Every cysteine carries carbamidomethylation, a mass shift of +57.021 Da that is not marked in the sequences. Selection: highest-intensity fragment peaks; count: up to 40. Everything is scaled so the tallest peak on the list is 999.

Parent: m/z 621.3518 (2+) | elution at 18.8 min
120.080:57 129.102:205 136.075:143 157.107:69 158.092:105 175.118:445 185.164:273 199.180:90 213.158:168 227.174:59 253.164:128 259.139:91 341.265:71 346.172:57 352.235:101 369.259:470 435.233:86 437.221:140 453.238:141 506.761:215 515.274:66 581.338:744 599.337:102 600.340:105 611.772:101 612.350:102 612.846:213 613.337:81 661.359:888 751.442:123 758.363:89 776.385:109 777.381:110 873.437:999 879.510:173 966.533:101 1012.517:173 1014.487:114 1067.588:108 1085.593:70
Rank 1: VLRPDGLQSTR
Reliability: 99%
Mods: none
Elemental formula: C52H92N18O17
Calculated mass: 1240.6888 Da
Error: +0.2 ppm
Share of listed intensity explained: 72%
Cleavages seen: 7 of 10
Organism: Caenorhabditis elegans
Neutral mass: 1240.689 Da
Order not shown by the fragments: V1-L2, G6-L7, Q8-S9
Fragment annotation: {"157.107": "y1-H2O", "158.092": "y1-NH3", "175.118": "y1", "185.164": "a2", "213.158": "b2", "259.139": "y2-NH3", "341.265": "a3", "346.172": "y3-NH3", "352.235": "b3-NH3", "369.259": "b3", "437.221": "y8++", "506.761": "y9-NH3++", "515.274": "y9++", "581.338": "b5", "661.359": "y6", "751.442": "b7", "776.385": "y7", "873.437": "y8", "966.533": "b9", "1012.517": "y9-NH3", "1067.588": "b10"}

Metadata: Sample species: Caenorhabditis elegans. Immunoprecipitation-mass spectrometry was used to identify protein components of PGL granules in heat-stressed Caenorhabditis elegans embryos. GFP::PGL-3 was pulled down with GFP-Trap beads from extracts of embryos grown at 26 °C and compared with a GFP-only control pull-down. The digest was prepared with trypsin. Spectra were acquired by HCD fragmentation; the instrument was Orbitrap Exploris 480.